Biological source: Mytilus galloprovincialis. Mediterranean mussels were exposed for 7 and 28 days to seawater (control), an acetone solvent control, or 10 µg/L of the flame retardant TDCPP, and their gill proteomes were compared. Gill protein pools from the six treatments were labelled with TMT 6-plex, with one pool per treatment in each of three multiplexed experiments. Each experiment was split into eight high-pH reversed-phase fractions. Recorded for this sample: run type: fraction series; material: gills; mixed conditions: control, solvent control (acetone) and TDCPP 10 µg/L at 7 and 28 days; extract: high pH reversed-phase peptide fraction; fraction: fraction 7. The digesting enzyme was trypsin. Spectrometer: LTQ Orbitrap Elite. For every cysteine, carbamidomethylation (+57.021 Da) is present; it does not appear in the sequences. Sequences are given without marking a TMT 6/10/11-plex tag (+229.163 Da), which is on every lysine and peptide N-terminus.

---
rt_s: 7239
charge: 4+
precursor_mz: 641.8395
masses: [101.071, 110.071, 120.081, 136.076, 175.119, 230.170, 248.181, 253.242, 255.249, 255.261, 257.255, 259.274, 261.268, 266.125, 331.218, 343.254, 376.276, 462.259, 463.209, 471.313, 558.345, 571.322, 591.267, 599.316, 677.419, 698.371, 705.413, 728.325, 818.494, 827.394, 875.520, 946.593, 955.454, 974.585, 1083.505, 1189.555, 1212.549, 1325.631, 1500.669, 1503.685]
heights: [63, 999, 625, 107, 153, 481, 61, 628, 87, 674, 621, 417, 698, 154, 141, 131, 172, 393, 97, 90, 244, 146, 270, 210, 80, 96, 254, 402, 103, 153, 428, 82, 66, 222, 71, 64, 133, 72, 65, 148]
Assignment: LQSFLGVHQIEQQVHQCQR
Certainty: high
Mods: only the fixed ones
Theoretical neutral mass: 2563.3281 Da
Bonds covered: 16 of 18
Residues whose order the peaks leave open: H8-Q9, C17-Q18
Interpreted peaks: H immonium 110.071 | F immonium 120.081 | cleaved tag 230.170 | b6 875.520 | y5 728.325 | y4 591.267 | b4 705.413 | b3 558.345 | b7 974.585 | int(HQ) 266.125 | y1 175.119 | y6 827.394 | y9 1212.549 | b1 343.254 | b5 818.494 | y3 463.209 | b2 471.313 | a7 946.593 | a4 677.419 | y10 1325.631 | y8 1083.505 | y7 955.454 | Q immonium 101.071